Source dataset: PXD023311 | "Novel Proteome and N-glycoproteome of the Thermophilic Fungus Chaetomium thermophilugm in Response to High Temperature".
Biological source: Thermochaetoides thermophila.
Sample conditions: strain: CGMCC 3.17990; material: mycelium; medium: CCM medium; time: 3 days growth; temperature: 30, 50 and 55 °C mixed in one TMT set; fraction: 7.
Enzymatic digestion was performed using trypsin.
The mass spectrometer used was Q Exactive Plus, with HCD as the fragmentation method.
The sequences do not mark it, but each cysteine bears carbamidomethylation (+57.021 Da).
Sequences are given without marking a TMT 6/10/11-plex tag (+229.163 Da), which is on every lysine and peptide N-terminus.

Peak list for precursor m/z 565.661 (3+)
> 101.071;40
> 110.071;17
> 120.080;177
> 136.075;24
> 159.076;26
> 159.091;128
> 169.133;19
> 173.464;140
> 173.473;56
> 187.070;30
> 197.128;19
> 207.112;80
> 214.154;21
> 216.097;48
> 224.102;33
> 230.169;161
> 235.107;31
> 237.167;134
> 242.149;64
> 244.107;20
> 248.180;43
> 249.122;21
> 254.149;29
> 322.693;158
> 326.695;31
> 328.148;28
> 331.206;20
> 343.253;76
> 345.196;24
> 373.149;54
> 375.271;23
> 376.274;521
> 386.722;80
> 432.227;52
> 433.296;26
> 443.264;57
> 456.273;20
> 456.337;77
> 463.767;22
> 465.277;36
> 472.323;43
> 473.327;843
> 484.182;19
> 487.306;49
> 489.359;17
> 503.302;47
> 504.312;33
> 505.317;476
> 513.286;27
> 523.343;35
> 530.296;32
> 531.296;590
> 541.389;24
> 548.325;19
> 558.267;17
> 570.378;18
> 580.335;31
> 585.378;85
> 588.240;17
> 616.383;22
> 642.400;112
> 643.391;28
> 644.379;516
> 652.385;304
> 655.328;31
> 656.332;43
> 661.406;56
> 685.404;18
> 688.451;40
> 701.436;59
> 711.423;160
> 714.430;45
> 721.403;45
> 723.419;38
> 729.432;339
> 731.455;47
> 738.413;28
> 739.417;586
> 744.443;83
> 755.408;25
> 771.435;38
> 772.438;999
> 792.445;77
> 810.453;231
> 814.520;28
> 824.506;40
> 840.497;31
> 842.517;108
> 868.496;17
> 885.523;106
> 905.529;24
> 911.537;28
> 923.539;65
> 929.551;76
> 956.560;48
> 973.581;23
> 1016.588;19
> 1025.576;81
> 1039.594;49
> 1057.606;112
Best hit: DSVLQLASFEK
How sure: very high, 99%
Monoisotopic mass: 1693.9656 Da | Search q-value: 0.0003 | Taxon: Chaetomium thermophilum | Precursor neutral mass: 1693.961 Da
Assignments: 376.274 y1+, 505.317 y2+, 652.385 y3+, 326.695 y3++, 739.417 y4+, 810.453 y5+, 923.539 y6+, 345.196 b1+, 432.227 b2+, 531.296 b3+, 644.379 b4+, 772.438 b5+, 885.523 b6+, 956.560 b7+, 487.306 y2-H2O+, 721.403 y4-H2O+, 792.445 y5-H2O+, 905.529 y6-H2O+, 513.286 b3-H2O+, 755.408 b5-NH3+, 868.496 b6-NH3+, 1025.576 b8-H2O+, 503.302 a3+, 616.383 a4+, 744.443 a5+, 159.076 internal-AS, 207.112 internal-SF-CO, 214.154 internal-LQ-CO, 235.107 internal-SF, 242.149 internal-LQ, 101.071 immonium Q, 120.080 immonium F, 230.169 cleaved tag